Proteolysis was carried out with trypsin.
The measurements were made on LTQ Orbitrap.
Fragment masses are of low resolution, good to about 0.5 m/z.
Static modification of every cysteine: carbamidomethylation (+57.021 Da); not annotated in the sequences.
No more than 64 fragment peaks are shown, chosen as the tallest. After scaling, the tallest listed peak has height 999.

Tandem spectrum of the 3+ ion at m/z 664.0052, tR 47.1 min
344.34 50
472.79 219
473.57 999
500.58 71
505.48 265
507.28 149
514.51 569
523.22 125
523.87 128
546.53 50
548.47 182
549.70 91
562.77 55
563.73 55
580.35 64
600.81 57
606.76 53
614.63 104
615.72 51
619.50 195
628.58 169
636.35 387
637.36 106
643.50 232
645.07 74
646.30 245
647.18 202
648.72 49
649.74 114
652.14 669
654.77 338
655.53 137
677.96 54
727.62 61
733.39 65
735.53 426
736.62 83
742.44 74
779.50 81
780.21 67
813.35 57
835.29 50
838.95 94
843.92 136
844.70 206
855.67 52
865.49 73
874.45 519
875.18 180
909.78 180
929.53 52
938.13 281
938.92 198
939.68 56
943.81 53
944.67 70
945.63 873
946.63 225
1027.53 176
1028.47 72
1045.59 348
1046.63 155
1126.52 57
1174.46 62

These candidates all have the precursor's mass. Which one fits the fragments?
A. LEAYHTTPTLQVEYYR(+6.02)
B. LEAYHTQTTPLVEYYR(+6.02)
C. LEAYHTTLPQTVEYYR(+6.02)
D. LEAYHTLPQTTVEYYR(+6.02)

Best fit: B
Matching the b and y ions to the spectrum gives 12 for A, 18 for B, 13 for C and 11 for D.

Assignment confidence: near certain, 99%
Identified fragments:
m/z 344.34: y2
m/z 507.28: y3
m/z 636.35: y4
m/z 735.53: y5
m/z 945.63: y7
m/z 473.57: y7²⁺
m/z 505.48: y12³⁺
m/z 838.95: y13²⁺
m/z 874.45: y14²⁺
m/z 944.67: b8
m/z 472.79: b8²⁺
m/z 1045.59: b9
m/z 628.58: b11²⁺
m/z 677.96: b12²⁺
m/z 742.44: b13²⁺
m/z 865.49: y14-H2O²⁺
m/z 1027.53: b9-H2O
m/z 514.51: b9-H2O²⁺
m/z 637.36: y4 iso1
m/z 736.62: y5 iso1
m/z 946.63: y7 iso1
m/z 1028.47: b9-H2O iso1